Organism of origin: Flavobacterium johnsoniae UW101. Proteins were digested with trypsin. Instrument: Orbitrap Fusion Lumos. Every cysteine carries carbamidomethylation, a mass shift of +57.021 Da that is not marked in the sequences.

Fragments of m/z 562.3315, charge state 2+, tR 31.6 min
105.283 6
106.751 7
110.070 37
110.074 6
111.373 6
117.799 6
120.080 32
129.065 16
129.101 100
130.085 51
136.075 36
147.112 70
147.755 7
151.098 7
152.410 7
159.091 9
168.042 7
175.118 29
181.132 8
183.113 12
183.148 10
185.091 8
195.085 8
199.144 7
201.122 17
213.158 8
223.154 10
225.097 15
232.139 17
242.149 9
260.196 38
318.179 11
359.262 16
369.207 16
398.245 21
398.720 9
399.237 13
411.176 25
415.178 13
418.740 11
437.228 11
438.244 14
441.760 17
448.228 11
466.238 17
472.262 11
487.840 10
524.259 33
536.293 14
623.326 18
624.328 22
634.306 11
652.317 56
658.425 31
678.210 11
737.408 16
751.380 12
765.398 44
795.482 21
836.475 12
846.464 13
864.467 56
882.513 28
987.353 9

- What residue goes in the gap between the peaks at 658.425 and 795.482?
  Observed 137.057, residue mass 137.059, matched to histidine (H).

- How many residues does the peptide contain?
  Number of residues: 10.

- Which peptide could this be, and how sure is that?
  GALSHWIVIK
Estimated confidence: very high
Could also be: -

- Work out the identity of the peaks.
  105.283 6 unassigned
106.751 7 unassigned
110.070 37 imm(H)
110.074 6 unassigned
111.373 6 unassigned
117.799 6 unassigned
120.080 32 unassigned
129.065 16 b2
129.101 100 y1-H2O
130.085 51 y1-NH3
136.075 36 unassigned
147.112 70 y1
147.755 7 unassigned
151.098 7 unassigned
152.410 7 unassigned
159.091 9 imm(W)
168.042 7 unassigned
175.118 29 unassigned
181.132 8 unassigned
183.113 12 int(LS-H2O)
183.148 10 unassigned
185.091 8 unassigned
195.085 8 unassigned
199.144 7 unassigned
201.122 17 int(LS)
213.158 8 int(IV)
223.154 10 unassigned
225.097 15 int(SH)
232.139 17 unassigned
242.149 9 b3
260.196 38 y2
318.179 11 unassigned
359.262 16 y3
369.207 16 unassigned
398.245 21 y6++
398.720 9 unassigned
399.237 13 int(WIV)
411.176 25 int(SHW)
415.178 13 unassigned
418.740 11 unassigned
437.228 11 int(HWI)
438.244 14 a5
441.760 17 y7++
448.228 11 b5-H2O
466.238 17 b5
472.262 11 unassigned
487.840 10 unassigned
524.259 33 int(LSHW)
536.293 14 int(HWIV)
623.326 18 unassigned
624.328 22 unassigned
634.306 11 b6-H2O
652.317 56 b6
658.425 31 y5
678.210 11 unassigned
737.408 16 a7
751.380 12 unassigned
765.398 44 b7
795.482 21 y6
836.475 12 a8
846.464 13 b8-H2O
864.467 56 b8
882.513 28 y7
987.353 9 unassigned

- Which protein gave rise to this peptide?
  Nickel-dependent hydrogenase, large subunit (Fjoh_3907, A5FD05), residues 486 to 495.